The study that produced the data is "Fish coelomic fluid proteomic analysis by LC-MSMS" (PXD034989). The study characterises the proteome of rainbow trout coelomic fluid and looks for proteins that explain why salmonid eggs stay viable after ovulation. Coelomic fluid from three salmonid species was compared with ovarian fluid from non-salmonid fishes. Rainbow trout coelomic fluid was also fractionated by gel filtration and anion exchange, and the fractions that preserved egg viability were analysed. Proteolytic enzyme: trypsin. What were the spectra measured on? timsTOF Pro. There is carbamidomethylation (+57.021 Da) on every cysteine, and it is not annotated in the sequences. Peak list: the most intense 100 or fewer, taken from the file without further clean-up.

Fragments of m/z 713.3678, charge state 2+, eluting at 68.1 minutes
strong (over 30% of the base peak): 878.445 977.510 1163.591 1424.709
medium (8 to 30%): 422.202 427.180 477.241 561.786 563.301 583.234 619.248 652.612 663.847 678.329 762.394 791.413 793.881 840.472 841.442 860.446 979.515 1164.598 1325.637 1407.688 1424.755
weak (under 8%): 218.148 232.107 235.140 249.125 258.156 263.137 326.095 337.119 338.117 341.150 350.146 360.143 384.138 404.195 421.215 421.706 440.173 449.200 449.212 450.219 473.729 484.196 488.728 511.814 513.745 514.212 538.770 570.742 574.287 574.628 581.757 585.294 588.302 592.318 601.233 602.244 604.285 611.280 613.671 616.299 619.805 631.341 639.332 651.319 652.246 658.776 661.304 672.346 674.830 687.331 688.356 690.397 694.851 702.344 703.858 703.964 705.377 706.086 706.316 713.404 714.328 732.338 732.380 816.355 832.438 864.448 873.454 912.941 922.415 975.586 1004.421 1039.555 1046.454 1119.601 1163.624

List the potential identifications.
VYWVSLDSESIK
Assignment confidence: 0.99

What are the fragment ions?
y8	878.45
y9	977.51
y10	1163.59
y7	791.41
y10 M+1	1164.60
y6	678.33
y5	563.30
b3	449.21
a2	235.14
b2	263.14
y6-NH3	661.30

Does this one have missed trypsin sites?
None.

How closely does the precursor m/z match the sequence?
m/z (calc) = 713.3666; error = +1.6 ppm.

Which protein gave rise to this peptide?
EGF-like domain-containing protein (A0A8C7LTB3, Oncorhynchus mykiss), residues 625 to 636 (shared; other genes: 3).